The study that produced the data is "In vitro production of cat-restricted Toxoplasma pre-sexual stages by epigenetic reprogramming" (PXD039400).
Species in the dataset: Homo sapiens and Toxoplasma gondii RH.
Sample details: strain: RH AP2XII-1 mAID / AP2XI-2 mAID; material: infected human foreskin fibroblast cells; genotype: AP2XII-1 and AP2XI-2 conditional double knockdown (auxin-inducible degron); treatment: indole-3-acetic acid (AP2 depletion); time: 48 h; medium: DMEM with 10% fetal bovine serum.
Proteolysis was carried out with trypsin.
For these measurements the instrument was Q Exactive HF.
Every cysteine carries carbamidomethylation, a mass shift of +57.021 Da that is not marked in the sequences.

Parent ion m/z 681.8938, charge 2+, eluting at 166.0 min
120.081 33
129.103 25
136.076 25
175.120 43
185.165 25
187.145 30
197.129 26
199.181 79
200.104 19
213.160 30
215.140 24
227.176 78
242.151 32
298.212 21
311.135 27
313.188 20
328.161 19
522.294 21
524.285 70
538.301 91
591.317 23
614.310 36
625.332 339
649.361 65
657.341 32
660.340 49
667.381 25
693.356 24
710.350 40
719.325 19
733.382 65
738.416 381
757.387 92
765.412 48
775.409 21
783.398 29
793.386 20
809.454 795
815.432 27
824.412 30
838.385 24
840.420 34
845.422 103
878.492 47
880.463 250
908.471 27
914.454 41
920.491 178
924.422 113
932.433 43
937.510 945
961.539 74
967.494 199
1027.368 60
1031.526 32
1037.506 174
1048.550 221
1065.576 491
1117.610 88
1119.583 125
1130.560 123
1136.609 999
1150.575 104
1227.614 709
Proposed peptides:
1. LLAQQALSSYLR (0.99)
Modifications: none; Formula: C61H103N17O18; Calculated monoisotopic mass: 1361.7667 Da; Matched intensity: 61%; Cleavages seen: 8 of 11; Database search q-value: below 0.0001; Protein match: ATP-dependent RNA helicase (BN1205_103720, B9QJM1); Location: 580-591; Species: Toxoplasma gondii; Observed mass: 1361.773 Da
Peak assignments: 175.120 -> y1, 538.301 -> y4, 625.332 -> y5, 738.416 -> y6, 809.454 -> y7, 937.510 -> y8, 1065.576 -> y9, 1136.609 -> y10, 227.176 -> b2, 298.212 -> b3, 920.491 -> y8-NH3, 1048.550 -> y9-NH3, 524.285 -> y9-H2O++, 1119.583 -> y10-NH3, 199.181 -> a2, 200.104 -> internal AQ, 313.188 -> internal LAQ, 328.161 -> internal AQQ, 136.076 -> immonium Y